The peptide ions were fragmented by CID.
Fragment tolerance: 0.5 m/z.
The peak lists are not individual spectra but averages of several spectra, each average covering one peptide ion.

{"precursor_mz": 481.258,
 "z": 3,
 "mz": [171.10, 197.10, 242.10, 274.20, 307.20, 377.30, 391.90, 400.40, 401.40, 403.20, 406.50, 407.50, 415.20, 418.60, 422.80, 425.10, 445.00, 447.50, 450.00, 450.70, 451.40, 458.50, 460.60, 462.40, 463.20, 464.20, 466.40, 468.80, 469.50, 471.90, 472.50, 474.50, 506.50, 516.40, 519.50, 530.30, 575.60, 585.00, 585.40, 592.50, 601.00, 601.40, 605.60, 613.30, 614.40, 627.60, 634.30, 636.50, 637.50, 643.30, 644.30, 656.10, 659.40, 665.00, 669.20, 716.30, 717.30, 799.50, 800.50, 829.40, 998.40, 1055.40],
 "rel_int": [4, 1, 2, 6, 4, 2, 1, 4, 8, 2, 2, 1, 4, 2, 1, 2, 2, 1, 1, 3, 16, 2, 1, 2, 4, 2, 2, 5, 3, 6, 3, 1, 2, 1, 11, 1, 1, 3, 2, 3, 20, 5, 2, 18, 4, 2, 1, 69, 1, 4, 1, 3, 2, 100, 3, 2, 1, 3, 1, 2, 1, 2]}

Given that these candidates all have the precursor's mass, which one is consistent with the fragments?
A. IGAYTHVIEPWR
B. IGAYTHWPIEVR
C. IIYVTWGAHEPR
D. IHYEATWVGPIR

B
Matched b and y ion counts: 13 for A, 21 for B, 4 for C and 7 for D.

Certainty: 0.99
Assigned peaks:
171.10	b2
274.20	y2
400.40	y6++
415.20	b7++
468.80	y7++
519.50	y8++
585.00	b10++
601.00	y9++
613.30	y5
614.40	y5 iso1
636.50	y10++
643.30	b6
644.30	b6 iso1
665.00	y11++
799.50	y6
800.50	y6 iso1
829.40	b7